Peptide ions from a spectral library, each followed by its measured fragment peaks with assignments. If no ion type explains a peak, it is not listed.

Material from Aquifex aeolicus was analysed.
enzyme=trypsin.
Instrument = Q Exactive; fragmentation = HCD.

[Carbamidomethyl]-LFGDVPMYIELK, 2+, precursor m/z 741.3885
(290.186,100) a2;(893.478,78) y7;(1164.596,66) y10
(490.229,37) b4;(1311.664,34) y11;(992.550,28) y8
(634.290,20) internal PMYIE;(392.164,17) internal PMY;(318.181,15) b2
(502.326,13) y4;(747.377,11) internal PMYIEL;(389.239,11) y3
(665.386,10) y5;(242.186,9) y2-H2O;(505.248,9) internal PMYI
(371.229,9) y3-H2O;(260.196,8) y2;(320.124,7) internal FGD
(229.100,6) internal PM;(375.204,6) b3;(243.134,5) internal IE
(406.199,4) internal YIE;(215.139,4) internal IE-CO;(796.424,4) y6
P(correct): 0.90

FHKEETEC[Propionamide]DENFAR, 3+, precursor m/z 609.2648
(751.335,100) y6;(925.380,81) y7;(636.310,69) y5
(285.133,64) b2;(507.267,53) y4;(175.119,40) y1
(771.328,33) y12^2+;(901.404,22) b7;(883.393,20) b7-H2O
(257.138,19) a2;(393.224,19) y3;(618.293,18) y5-H2O
(377.676,18) b6-H2O^2+;(671.312,17) b5;(754.344,17) b6-H2O
(595.745,16) b9^2+;(451.204,16) b7^2+;(246.156,15) y2
(1054.431,12) y8
P(correct): 0.90